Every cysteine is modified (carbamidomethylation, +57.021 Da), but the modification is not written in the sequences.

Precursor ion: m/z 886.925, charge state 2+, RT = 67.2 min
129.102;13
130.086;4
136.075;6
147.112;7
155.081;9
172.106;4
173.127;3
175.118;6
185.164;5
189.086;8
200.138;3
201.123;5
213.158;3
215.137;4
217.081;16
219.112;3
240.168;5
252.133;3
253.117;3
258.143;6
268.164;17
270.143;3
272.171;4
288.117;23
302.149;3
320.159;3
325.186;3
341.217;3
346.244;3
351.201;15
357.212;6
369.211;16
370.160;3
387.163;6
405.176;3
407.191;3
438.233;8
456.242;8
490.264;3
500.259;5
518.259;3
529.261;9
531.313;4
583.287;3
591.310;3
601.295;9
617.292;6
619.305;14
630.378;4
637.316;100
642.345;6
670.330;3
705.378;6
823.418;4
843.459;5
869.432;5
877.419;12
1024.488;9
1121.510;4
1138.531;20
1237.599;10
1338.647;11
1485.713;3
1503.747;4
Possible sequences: {"SEAFTVNFGDTEEAKK": "very high, 99%"}
Modified residues: none
Backbone bonds with an ion: 10 of 15
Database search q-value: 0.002
Protein: Alpha-1-antitrypsin (SERPINA1, P01009)
Order taken from the database: S1-E2, G9-D10, T11-E13, A14-K15
Annotation: 147.11: y1 | 346.24: y3 | 705.38: y6 | 877.42: y8 | 1024.49: y9 | 1138.53: y10 | 1237.60: y11 | 619.31: y11²⁺ | 1338.65: y12 | 1485.71: y13 | 217.08: b2 | 288.12: b3 | 129.10: y1-H2O | 130.09: y1-NH3 | 1121.51: y10-NH3 | 617.29: b6-H2O | 189.09: a2 | 302.15: int(AFT-H2O) | 320.16: int(AFT)

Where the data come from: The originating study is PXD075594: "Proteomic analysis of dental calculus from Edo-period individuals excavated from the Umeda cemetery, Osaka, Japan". Source organism: Homo sapiens. Digestion was done with trypsin. Fragmentation by HCD; spectra measured on Q Exactive Plus.